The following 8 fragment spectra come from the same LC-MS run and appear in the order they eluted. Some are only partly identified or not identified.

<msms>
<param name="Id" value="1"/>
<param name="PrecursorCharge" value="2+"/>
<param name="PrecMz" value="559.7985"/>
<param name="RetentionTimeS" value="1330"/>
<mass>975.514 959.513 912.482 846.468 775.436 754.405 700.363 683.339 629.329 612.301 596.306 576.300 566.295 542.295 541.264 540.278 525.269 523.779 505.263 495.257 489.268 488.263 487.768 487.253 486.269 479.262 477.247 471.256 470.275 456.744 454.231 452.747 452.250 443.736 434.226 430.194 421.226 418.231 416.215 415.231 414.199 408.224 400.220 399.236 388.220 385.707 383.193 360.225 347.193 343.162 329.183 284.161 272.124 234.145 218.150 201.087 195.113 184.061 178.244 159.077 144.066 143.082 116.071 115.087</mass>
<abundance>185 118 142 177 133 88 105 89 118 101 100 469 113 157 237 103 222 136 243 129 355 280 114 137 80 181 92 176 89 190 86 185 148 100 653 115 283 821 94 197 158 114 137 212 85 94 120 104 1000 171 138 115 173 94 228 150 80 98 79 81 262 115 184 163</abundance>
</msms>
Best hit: AEKVAANTDAK at M+1
Confidence: unlikely, 25%
Fragment ions:
218.150: y2
434.226: y4
523.779: y10++
201.087: b2
329.183: b3
416.215: y4-H2O

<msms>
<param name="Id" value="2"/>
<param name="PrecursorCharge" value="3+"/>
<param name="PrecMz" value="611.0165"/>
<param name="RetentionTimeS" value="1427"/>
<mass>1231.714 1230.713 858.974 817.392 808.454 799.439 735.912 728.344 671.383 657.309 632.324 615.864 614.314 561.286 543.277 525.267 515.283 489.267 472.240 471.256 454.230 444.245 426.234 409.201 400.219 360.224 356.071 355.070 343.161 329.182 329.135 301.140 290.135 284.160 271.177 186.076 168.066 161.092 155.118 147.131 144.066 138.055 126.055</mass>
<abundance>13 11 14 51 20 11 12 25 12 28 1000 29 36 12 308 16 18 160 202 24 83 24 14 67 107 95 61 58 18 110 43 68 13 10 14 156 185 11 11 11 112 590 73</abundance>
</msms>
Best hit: LTQQQPPKAEKPAPAPK at M+2
Confidence: unlikely, 30%
Fragment ions:
1230.713: y12
615.864: y12++
471.256: b4
671.383: y13-NH3++
799.439: y15-NH3++
454.230: b4-NH3
1231.714: y12 isotope

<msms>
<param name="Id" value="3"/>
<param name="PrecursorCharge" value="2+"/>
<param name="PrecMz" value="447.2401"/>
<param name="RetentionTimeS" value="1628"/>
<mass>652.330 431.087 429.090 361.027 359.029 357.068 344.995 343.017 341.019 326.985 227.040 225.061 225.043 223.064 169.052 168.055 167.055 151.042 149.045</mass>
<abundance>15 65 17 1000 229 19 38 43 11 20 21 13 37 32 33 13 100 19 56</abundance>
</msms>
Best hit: AAVAEAAYK
Confidence: possible, 60%
Fragment ions:
652.330: y6

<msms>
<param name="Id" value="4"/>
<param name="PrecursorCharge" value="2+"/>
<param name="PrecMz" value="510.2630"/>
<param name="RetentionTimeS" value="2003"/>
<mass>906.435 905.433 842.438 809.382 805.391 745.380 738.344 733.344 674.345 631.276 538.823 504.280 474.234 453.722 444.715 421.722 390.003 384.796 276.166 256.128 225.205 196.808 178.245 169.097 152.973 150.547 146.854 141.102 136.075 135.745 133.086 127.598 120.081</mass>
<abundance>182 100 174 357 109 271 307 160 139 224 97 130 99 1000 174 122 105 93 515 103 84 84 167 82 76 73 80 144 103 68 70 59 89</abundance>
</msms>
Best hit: IPASM[Oxidation]LDTR
Confidence: confident, 99%
Modifications: oxidation on M5
Error: -0.3 ppm
Protein match: Small ribosomal subunit protein bS1 (rpsA, Q8CWR9)
Residues: 133-141
Fragment ions:
276.166: y2
504.280: y4
738.344: y6
809.382: y7
906.435: y8
453.722: y8++
674.345: y6-CH4SO
745.380: y7-CH4SO
842.438: y8-CH4SO
421.722: y8-CH4SO++
444.715: y8-H2O++
141.102: internal PA-CO
169.097: internal PA
256.128: internal PAS
631.276: internal PASM[Oxidation]LD

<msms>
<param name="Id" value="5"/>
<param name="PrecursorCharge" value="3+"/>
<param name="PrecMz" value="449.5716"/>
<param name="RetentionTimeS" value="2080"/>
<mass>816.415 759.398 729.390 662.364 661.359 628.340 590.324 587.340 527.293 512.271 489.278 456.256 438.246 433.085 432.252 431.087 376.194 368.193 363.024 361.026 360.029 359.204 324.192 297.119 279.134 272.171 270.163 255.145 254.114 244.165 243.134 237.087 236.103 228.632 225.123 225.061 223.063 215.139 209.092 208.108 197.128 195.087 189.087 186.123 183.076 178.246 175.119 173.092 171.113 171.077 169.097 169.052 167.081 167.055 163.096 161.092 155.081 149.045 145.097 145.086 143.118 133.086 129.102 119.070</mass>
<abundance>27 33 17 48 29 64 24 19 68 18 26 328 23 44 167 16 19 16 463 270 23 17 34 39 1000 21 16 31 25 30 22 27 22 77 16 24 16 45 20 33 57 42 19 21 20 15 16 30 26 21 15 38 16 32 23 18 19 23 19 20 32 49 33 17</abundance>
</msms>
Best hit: EIVSTSTTAPSPR at M+1
Confidence: confident, 99%
Modifications: none
Fragment ions:
175.119: y1
272.171: y2
359.204: y3
456.256: y4
228.632: y4++
527.293: y5
628.340: y6
729.390: y7
816.415: y8
243.134: b2
255.145: y2-NH3
438.246: y4-H2O
225.123: b2-H2O
324.192: b3-H2O
512.271: b5-H2O
215.139: a2

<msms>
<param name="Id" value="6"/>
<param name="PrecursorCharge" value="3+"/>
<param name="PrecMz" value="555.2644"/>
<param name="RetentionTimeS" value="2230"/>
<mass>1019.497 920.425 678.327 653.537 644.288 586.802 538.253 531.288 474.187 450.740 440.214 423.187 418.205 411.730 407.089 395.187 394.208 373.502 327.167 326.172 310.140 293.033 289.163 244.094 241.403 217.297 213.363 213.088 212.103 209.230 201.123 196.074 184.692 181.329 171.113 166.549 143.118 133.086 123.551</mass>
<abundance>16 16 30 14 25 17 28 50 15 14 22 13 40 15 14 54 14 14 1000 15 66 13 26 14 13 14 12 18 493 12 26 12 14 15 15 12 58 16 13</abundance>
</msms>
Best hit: AVTNEEVNQM[Oxidation]IENR at M+1
Confidence: probable, 90%
Modifications: oxidation on M10
Fragment ions:
289.163: y2
418.205: y3
531.288: y4
678.327: y5
920.425: y7
1019.497: y8
171.113: b2
644.288: b6
395.187: y6-NH3++
143.118: a2

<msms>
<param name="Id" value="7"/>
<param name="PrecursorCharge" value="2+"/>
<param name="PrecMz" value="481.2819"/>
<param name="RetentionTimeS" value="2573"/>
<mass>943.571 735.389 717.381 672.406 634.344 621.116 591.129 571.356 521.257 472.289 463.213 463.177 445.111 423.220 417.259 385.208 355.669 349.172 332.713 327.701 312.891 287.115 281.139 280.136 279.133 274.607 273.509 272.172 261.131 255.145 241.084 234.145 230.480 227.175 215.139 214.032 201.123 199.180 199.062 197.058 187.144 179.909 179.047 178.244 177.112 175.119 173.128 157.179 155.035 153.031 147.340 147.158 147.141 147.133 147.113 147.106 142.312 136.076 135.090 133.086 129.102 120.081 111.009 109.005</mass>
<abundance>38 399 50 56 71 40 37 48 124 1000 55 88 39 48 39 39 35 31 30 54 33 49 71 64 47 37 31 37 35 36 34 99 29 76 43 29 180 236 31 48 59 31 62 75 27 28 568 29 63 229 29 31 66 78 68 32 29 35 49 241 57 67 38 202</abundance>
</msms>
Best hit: IITLTADSK
Confidence: confident, 99%
Modifications: none
Error: +0.1 ppm
Protein match: Large ribosomal subunit protein uL23 (rplW, Q97SV3)
Residues: 80-88
Fragment ions:
147.113: y1
234.145: y2
349.172: y3
521.257: y5
261.131: y5++
634.344: y6
735.389: y7
227.175: b2
129.102: y1-H2O
717.381: y7-H2O
199.180: a2

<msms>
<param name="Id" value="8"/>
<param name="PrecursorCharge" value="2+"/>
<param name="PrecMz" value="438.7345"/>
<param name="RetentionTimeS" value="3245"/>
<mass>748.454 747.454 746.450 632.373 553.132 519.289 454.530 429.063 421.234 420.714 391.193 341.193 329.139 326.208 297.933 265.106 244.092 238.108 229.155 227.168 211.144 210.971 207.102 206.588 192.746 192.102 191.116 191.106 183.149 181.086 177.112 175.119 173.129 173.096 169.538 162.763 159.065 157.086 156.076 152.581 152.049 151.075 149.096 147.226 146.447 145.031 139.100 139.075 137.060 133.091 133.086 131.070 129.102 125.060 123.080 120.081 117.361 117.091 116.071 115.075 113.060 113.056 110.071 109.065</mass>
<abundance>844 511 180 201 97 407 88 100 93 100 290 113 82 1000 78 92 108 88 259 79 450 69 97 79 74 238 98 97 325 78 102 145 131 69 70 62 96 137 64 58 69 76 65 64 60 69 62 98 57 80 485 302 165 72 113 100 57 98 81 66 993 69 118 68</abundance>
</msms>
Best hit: NEIKSER at M+1
Confidence: possible, 45%
Fragment ions:
175.119: y1
391.193: y3
519.289: y4
632.373: y5
244.092: b2

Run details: Sample source (organism): Streptococcus pneumoniae. Conditions of this sample: strain: CCUG 17113; material: intact cells (surface-shaved peptides); medium: Columbia agar with 5% horse blood; time: 18 h (stationary phase); extract: trypsin surface shaving; method: Orbitrap Fusion Lumos, DDA. The peptides result from digestion with trypsin.